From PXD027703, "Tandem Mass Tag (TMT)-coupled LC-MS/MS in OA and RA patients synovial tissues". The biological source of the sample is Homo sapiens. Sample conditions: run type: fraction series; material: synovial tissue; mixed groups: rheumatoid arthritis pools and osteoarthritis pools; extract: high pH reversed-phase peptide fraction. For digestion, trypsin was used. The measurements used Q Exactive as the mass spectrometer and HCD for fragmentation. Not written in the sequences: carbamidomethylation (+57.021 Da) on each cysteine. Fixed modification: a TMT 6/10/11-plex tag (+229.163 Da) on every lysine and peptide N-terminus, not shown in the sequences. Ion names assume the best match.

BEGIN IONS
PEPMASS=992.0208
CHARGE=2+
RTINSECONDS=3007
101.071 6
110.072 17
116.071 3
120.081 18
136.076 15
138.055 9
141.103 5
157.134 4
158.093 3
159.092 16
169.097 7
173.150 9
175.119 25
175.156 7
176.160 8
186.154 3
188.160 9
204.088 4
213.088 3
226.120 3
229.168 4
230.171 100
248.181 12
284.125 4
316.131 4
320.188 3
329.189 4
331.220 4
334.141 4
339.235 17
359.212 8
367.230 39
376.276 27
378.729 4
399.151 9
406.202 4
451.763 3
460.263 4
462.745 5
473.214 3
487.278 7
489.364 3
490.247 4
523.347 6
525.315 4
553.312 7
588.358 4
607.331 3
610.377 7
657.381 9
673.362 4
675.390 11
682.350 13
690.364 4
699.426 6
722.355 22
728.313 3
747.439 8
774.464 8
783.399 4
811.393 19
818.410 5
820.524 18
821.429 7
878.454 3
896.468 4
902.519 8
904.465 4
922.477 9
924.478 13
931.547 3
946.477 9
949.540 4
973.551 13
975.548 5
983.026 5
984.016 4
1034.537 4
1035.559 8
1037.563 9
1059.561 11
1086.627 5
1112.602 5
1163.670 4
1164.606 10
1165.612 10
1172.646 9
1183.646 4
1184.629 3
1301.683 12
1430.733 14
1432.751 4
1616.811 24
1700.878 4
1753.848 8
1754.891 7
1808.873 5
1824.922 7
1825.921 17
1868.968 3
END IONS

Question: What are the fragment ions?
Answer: 101.071 -> imm(Q), 110.072 -> imm(H), 158.093 -> y(1)-NH3, 159.092 -> imm(W), 175.119 -> y(1), 230.171 -> tag ion, 339.235 -> a(1), 367.230 -> b(1), 473.214 -> y(3)-NH3, 490.247 -> y(3), 525.315 -> a(2), 553.312 -> b(2), 682.350 -> b(3), 690.364 -> y(5), 783.399 -> a(4), 811.393 -> b(4), 818.410 -> y(6), 924.478 -> b(5), 946.477 -> y(7), 983.026 -> precursor-H2O^2+, 1037.563 -> b(6), 1059.561 -> y(8), 1165.612 -> b(7), 1172.646 -> y(9), 1301.683 -> y(10), 1430.733 -> y(11), 1616.811 -> y(12)

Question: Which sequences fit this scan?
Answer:
* HWEEILQQSLWER - firm